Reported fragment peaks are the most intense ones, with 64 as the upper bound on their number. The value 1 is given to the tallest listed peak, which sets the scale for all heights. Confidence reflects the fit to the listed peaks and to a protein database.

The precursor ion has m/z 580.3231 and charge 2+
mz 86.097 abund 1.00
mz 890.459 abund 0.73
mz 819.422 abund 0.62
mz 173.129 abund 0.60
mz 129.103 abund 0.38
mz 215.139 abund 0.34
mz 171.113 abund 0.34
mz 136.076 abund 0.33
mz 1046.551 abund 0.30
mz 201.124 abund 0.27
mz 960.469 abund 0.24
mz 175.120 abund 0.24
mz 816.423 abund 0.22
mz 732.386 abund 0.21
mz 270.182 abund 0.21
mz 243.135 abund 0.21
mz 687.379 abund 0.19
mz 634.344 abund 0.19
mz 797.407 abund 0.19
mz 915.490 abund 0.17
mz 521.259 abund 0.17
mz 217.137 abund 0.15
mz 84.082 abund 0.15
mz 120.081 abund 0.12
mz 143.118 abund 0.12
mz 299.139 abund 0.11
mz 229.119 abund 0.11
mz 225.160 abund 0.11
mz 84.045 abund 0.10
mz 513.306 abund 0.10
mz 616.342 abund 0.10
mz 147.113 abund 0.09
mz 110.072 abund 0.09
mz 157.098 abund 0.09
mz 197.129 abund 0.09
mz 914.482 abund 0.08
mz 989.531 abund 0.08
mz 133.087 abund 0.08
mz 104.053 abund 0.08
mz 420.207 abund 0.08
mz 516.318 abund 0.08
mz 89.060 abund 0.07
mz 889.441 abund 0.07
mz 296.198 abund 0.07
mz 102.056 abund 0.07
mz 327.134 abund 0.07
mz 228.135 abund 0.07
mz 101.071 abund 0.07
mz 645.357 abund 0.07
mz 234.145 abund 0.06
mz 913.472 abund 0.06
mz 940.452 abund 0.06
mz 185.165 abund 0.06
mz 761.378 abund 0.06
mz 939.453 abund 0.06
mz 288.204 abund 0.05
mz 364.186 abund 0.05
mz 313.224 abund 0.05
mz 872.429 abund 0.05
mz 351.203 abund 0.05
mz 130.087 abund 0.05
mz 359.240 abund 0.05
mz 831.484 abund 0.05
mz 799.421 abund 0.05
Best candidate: IGVASSEELVR
Chance of being right: 0.99
Runners-up: n/a
Modified residues: none; Share of listed intensity explained: 40%; Bond coverage: 8 of 10; Source protein: Synaptosomal-associated protein 29 (Snap29, Q9ERB0); Residues: 73-83; Organism: Mus musculus; Measured neutral mass: 1158.632 Da
What each peak is: 84.045 [E-H2O immonium] | 86.097 [L/I immonium] | 102.056 [E immonium] | 143.118 [a_2] | 171.113 [b_2] | 175.120 [y_1] | 228.135 [int. GVA] | 270.182 [b_3] | 516.318 [y_4] | 645.357 [y_5] | 732.386 [y_6] | 819.422 [y_7] | 890.459 [y_8] | 989.531 [y_9] | 1046.551 [y_10]
Probable second peptide in the scan: SIYYITGESK, charge 2, m/z 580.80; its peaks: 147.113 [y_1] | 201.124 [b_2] | 234.145 [y_2] | 364.186 [b_3] | 420.207 [y_4] | 521.259 [y_5] | 634.344 [y_6] | 797.407 [y_7] | 960.469 [y_8]

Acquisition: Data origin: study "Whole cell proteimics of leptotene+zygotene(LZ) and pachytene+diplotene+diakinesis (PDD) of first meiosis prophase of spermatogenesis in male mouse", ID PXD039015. Sample origin: Mus musculus. Protease used: trypsin. Setup: Q Exactive Plus, HCD.